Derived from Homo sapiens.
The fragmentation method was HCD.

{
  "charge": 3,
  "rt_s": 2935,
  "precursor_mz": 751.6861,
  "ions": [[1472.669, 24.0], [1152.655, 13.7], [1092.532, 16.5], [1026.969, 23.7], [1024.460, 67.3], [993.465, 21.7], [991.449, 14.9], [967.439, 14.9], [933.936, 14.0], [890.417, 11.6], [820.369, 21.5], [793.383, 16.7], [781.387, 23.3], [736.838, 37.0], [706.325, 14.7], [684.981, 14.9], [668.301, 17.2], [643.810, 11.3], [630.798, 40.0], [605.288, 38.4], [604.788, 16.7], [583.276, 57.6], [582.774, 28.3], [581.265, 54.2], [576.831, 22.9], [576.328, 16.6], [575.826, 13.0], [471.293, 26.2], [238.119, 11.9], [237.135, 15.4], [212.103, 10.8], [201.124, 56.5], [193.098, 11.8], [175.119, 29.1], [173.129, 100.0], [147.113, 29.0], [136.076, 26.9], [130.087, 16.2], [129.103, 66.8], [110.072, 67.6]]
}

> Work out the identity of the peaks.
175.119 y1 +R
706.325 y6
820.369 y7 +N
967.439 y8 +F
1024.460 y9 +G
581.265 y10²⁺ +H
630.798 y11²⁺ +V
1472.669 y13 +PD
736.838 y13²⁺
793.383 y14²⁺ +L
890.417 y16²⁺ +GH
933.936 y17²⁺ +S
991.449 y18²⁺ +D
1026.969 y19²⁺ +A
684.981 y19³⁺
201.124 b2 +SL
668.301 b7
781.387 b8 +L
993.465 b10 +PD
1092.532 b11 +V
643.810 b13²⁺ +HG
173.129 a2
237.135 internal-VH
110.072 H immonium
136.076 Y immonium

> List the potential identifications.
1. SLADSGHLPDVHGFNSYGSHR | confident, 99%